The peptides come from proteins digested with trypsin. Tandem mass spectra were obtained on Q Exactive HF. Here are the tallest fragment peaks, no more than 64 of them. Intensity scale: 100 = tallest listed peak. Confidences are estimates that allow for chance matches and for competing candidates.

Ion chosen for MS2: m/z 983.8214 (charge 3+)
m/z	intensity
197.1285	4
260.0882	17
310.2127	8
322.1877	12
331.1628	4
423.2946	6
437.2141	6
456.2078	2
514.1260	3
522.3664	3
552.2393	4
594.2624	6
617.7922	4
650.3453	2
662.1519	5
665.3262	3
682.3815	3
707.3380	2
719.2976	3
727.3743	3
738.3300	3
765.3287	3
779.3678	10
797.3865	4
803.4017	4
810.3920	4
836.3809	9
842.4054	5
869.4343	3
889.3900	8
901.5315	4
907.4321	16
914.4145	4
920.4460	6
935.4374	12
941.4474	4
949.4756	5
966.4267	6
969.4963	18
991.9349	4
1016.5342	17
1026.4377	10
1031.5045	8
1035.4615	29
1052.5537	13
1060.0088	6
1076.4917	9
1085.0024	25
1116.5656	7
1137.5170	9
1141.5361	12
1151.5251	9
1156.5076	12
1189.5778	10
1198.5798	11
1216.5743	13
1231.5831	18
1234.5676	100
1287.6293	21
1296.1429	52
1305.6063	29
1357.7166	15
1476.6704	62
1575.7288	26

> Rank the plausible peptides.
1. SGDVPVLIVAGNHDVGNAPTEQNLDDFR	very strong, 99%

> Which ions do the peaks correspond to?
{"197.1285": "internal VP", "260.0882": "b3", "310.2127": "internal PVL", "322.1877": "y2", "423.2946": "internal PVLI", "437.2141": "y3", "456.2078": "b5", "522.3664": "internal PVLIV", "552.2393": "y4", "617.7922": "y10 2+", "650.3453": "b7-H2O", "665.3262": "y5", "779.3678": "y6", "907.4321": "y7", "914.4145": "y16 2+", "1035.4615": "y19 2+", "1076.4917": "y20-NH3 2+", "1085.0024": "y20 2+", "1137.5170": "y9", "1141.5361": "y21 2+", "1189.5778": "y22-NH3 2+", "1234.5676": "y10", "1287.6293": "y24-NH3 2+", "1296.1429": "y24 2+", "1305.6063": "y11", "1476.6704": "y13", "1575.7288": "y14"}

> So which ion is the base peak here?
The peak at m/z 1234.5676 is the ion y10, which here means the last 10 residues (PTEQNLDDFR), charge 1+.

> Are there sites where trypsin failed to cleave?
There are none.

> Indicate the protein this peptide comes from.
Ser/Thr phosphatase family protein (TGVEG_222840, V5B2A7, Toxoplasma gondii), residues 222 to 249 (not unique: other genes encoding it, 1).